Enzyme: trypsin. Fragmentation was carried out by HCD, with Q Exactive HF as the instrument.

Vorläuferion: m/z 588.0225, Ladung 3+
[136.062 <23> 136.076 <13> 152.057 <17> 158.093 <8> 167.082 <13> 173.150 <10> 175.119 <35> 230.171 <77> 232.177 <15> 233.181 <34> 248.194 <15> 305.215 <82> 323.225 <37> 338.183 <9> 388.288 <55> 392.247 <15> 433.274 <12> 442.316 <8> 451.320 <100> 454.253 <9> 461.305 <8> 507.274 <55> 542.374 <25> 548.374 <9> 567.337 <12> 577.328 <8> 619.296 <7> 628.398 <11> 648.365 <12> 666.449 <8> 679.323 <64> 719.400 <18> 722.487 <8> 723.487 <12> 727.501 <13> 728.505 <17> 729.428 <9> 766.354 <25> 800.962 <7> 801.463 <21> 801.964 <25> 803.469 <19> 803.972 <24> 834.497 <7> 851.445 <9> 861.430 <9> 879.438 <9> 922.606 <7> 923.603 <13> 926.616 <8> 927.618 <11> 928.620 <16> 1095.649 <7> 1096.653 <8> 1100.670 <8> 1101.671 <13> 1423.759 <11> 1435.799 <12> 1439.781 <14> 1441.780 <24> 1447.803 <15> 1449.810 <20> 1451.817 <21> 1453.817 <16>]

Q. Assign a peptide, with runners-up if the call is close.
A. {"(tmtpro)-SDGDSIK(tmtpro)K(tmtpro)": "confident, 99%"}

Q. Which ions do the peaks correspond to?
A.
* 451.320 = y1
* 442.316 = y2^2
* 542.374 = y4^2
* 628.398 = y6^2
* 392.247 = b1
* 507.274 = b2
* 679.323 = b4
* 766.354 = b5
* 879.438 = b6
* 861.430 = b6-H2O
* 851.445 = a6
* 305.215 = tag ion

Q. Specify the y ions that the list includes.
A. y1, y2, y4 and y6.

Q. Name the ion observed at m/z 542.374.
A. m/z 542.374, ion y4^2, the last 4 residues (SIKK), charge 2+.

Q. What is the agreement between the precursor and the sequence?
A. +0.2 ppm, based on a calculated m/z of 588.0224.

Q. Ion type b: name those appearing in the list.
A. b1, b2, b4, b5 and b6.